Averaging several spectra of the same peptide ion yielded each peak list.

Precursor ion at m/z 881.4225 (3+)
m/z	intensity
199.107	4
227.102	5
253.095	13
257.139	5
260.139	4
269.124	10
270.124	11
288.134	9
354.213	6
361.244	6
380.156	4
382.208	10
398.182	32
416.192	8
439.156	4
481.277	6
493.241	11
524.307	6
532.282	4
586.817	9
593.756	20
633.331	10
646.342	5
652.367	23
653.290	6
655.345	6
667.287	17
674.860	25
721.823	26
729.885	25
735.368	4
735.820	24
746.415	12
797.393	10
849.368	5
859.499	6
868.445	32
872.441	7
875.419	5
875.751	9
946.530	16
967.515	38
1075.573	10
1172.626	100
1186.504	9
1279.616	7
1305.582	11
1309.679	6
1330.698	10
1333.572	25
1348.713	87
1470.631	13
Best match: HDADRVC(cam)GFQFHPESILTTQGAR (99%)
Mods: carbamidomethylation on C7
Formula: C113H172N36O36S
Monoisotopic mass: 2641.2456 Da
Matched intensity: 45%
From protein: Bifunctional protein TrpGD (trpGD, P00904)
Location: 159-181
Order not fixed by the main ion series: H1-D2, A3-D4, R5-Q10, T19-R23
Labelled peaks:
| m/z | ion |
|---|---|
| 199.107 | int(PE-28) |
| 227.102 | int(PE) |
| 253.095 | b2 |
| 439.156 | b4 |
| 532.282 | y5 |
| 586.817 | y11^2 |
| 593.756 | b10^2 |
| 633.331 | y6 |
| 646.342 | y12-18^2 |
| 655.345 | y12^2 |
| 667.287 | b11^2 |
| 735.820 | b12^2 |
| 746.415 | y7 |
| 797.393 | y21^3 |
| 859.499 | y8 |
| 875.419 | prec-18^3 |
| 875.751 | prec-17^3 |
| 946.530 | y9 |
| 1075.573 | y10 |
| 1172.626 | y11 |
| 1186.504 | b10 |
| 1305.582 | a11 |
| 1309.679 | y12 |
| 1333.572 | b11 |
| 1470.631 | b12 |

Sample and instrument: The sample originates from Escherichia coli. Peptides were fragmented with HCD.